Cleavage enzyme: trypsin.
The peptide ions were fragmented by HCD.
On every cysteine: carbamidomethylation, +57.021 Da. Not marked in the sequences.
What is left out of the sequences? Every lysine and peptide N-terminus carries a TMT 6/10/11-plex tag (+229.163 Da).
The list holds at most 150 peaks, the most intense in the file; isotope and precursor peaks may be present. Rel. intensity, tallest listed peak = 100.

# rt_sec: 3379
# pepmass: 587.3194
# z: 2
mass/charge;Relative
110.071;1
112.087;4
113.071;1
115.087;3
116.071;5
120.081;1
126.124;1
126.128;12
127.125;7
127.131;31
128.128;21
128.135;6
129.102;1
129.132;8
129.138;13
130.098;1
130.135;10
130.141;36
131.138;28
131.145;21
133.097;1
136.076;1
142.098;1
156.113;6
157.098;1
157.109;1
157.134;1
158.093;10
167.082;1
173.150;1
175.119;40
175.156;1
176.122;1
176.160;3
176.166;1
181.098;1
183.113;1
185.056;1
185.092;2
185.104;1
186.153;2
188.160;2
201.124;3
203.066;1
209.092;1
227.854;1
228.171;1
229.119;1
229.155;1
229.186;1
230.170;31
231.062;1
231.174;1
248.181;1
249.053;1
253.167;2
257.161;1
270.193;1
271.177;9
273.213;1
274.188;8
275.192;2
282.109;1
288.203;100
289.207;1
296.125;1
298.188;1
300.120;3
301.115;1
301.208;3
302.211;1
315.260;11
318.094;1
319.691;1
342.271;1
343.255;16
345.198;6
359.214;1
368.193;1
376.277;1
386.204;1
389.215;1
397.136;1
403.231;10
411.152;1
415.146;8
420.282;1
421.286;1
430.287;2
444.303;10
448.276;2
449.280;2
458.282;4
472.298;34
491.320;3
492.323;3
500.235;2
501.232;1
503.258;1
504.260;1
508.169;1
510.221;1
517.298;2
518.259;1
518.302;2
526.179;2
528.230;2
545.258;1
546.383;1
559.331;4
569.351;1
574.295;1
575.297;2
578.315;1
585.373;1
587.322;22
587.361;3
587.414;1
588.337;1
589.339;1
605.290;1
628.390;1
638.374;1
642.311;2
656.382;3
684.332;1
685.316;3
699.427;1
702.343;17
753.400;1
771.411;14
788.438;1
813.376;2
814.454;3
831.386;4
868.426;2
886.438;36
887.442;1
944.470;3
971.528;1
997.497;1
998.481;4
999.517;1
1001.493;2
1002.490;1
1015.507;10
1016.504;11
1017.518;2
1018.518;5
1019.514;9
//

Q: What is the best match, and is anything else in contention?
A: LEPSDDLR
Confidence in the match: 99%

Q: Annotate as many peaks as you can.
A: 175.12: y1; 288.20: y2; 403.23: y3; 518.26: y4; 605.29: y5; 702.34: y6; 831.39: y7; 343.26: b1; 472.30: b2; 569.35: b3; 656.38: b4; 771.41: b5; 886.44: b6; 999.52: b7; 157.11: y1-H2O; 158.09: y1-NH3; 270.19: y2-H2O; 271.18: y2-NH3; 386.20: y3-NH3; 501.23: y4-NH3; 684.33: y6-H2O; 685.32: y6-NH3; 813.38: y7-H2O; 638.37: b4-H2O; 753.40: b5-H2O; 868.43: b6-H2O; 315.26: a1; 444.30: a2; 628.39: a4; 971.53: a7; 578.32: prec-H2O++; 587.32: prec++; 157.10: int. PS-CO; 167.08: int. PS-H2O; 185.06: int. SD-H2O; 185.09: int. PS; 201.12: int. DL-CO; 203.07: int. SD; 229.12: int. DL; 231.06: int. DD; 282.11: int. PSD-H2O; 300.12: int. PSD; 318.09: int. SDD; 415.15: int. PSDD; 528.23: int. PSDDL; 112.09: Imm-R-NH3; 230.17: whole tag; 126.12: tag reporter; 126.13: tag reporter; 127.13: tag reporter; 127.13: tag reporter; 128.13: tag reporter; 128.14: tag reporter; 129.13: tag reporter; 129.14: tag reporter; 130.14: tag reporter; 130.14: tag reporter; 131.14: tag reporter; 131.15: tag reporter; 176.12: y1 isotope; 231.17: whole tag isotope; 289.21: y2 isotope; 887.44: b6 isotope

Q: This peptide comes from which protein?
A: Ribosome-releasing factor 2, mitochondrial (mRRF2, Q9VCX4), residues 223 to 230 (shared; other genes: 1).

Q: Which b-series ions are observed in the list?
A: b1, b2, b3, b4, b5, b6 and b7.

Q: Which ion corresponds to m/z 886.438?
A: It is b6 at m/z 886.438: the first 6 residues (LEPSDD), charge 1+.

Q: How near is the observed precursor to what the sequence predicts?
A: The calculated m/z equals 587.3193; accordingly, the error equals +0.2 ppm.